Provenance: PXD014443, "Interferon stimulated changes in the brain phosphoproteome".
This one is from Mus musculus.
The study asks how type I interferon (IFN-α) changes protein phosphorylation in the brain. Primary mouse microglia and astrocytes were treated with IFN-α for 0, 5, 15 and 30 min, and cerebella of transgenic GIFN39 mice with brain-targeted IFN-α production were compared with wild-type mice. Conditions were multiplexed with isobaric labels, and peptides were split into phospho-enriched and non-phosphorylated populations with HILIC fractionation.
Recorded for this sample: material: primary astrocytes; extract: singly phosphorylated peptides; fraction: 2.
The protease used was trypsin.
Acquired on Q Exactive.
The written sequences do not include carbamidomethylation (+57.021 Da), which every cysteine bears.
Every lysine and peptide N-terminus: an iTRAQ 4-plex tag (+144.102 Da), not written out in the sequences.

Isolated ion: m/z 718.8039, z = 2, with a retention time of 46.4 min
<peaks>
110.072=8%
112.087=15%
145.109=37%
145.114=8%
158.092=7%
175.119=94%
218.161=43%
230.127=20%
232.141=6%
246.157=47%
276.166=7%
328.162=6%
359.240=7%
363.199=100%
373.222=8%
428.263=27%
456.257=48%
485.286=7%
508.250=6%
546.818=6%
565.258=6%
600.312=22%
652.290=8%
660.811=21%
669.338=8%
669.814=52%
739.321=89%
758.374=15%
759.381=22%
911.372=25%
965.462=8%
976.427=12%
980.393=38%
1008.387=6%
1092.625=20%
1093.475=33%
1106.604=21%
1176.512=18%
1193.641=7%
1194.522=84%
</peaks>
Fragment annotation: 363.199 [y3], 175.119 [y1], 739.321 [y7], 669.814 [precursor-H3PO4^2], 246.157 [b1], 218.161 [a1], 980.393 [y10-H3PO4], 145.109 [whole tag], 1093.475 [y11-H3PO4], 428.263 [b3-H3PO4], 911.372 [y9], 600.312 [b5-H3PO4], 112.087 [R-NH3 immonium], 976.427 [b9-H3PO4], 652.290 [y6], 359.240 [b2], 158.092 [y1-NH3], 485.286 [b4-H3PO4], 276.166 [y2], 565.258 [y5]
Leading candidate: TLS[+79.9663]GDSSSDSTR, probability 99%
Molecular formula: C49[13C]3H90N16[15N]O28P
Precursor mass error: -1.2 ppm
Intensity explained: 66%
Backbone bonds with an ion: 9 of 11
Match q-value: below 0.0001
Protein: Lysine-specific demethylase 2A (Kdm2a, P59997)
Protein positions: 420-431
Order taken from the database: G4-D5, S8-D9